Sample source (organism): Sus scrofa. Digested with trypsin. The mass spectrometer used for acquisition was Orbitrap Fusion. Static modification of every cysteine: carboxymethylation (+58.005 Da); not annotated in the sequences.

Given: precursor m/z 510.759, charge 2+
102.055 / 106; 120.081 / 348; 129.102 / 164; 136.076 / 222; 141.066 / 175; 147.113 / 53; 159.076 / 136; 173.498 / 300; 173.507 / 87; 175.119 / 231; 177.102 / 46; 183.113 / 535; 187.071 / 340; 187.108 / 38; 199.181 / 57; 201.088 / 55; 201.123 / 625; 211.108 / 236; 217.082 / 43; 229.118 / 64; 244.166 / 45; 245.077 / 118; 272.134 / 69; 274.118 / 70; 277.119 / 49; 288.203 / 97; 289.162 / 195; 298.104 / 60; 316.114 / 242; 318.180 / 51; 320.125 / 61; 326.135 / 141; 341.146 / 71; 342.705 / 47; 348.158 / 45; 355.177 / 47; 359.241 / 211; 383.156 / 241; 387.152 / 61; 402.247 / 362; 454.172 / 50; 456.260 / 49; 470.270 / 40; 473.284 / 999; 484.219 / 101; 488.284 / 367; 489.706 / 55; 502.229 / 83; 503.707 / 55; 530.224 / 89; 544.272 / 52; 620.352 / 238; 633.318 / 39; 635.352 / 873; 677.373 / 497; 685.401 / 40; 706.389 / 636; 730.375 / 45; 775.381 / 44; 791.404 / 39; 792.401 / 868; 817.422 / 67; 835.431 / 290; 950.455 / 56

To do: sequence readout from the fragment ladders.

The precursor at m/z 510.759 with charge 2+ has a neutral mass of 1019.503 Da.

The y ions, taken from the C-terminus, build up from water plus a proton (19.018):
y1 175.119: +156.101 = R
y2 289.162: +114.043 = N
y3 402.247: +113.085 = L/I
y4 473.284: +71.037 = A
y5 620.352: +147.068 = F
y6 677.373: +57.021 = G
y7 792.401: +115.028 = D
Spacing between the final y ion and MH+: 228.11 = a gap (could be D + L/I, or E + V, or M + P, in either order)

Result: <gap 228.11>DGFALNR, incomplete where a mass is shown. Each L may be isoleucine.

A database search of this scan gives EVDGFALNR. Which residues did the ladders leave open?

EV weighs 228.111, for the gap of 228.11.
Whole peptide: calculated 1019.504 Da, measured 1019.503.

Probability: 99%
Fragment ions:
* 102.055 = a1
* 120.081 = imm. F
* 175.119 = y1
* 201.123 = a2
* 211.108 = b2-H2O
* 229.118 = b2
* 272.134 = y2-NH3
* 289.162 = y2
* 320.125 = internal DGF
* 326.135 = b3-H2O
* 383.156 = b4-H2O
* 402.247 = y3
* 456.260 = y4-NH3
* 473.284 = y4
* 530.224 = b5-H2O
* 620.352 = y5
* 677.373 = y6
* 775.381 = y7-NH3
* 792.401 = y7